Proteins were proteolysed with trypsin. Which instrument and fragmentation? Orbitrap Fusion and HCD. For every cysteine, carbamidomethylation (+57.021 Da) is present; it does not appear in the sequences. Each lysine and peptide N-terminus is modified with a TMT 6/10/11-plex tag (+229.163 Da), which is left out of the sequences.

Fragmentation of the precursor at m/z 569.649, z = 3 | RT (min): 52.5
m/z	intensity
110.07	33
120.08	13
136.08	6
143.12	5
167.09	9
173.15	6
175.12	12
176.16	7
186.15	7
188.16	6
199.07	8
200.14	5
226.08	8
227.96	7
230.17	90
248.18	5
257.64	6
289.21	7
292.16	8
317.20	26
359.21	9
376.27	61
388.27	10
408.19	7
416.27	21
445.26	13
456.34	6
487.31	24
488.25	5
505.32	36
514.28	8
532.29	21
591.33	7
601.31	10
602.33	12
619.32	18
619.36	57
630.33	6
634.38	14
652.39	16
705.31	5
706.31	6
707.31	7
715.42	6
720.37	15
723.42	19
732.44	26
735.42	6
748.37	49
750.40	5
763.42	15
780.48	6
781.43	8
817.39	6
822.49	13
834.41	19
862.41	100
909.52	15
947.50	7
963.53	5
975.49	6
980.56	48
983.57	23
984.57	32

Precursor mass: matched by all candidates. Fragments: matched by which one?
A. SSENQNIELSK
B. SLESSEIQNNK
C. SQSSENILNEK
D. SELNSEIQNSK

Option C. Matching b and y ions: 2 for A, 2 for B, 11 for C and 2 for D.

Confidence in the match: firm
Ion assignments:
862.41	b6
230.17	cleaved tag
376.27	y1
619.36	y3
748.37	b5
505.32	y2
317.20	b1
732.44	y4
487.31	y2-H2O
532.29	b3
834.41	a6
619.32	b4
720.37	a5
445.26	b2
602.33	y3-NH3
601.31	b4-H2O
514.28	b3-H2O
947.50	a7
591.33	a4
289.21	a1
715.42	y4-NH3
975.49	b7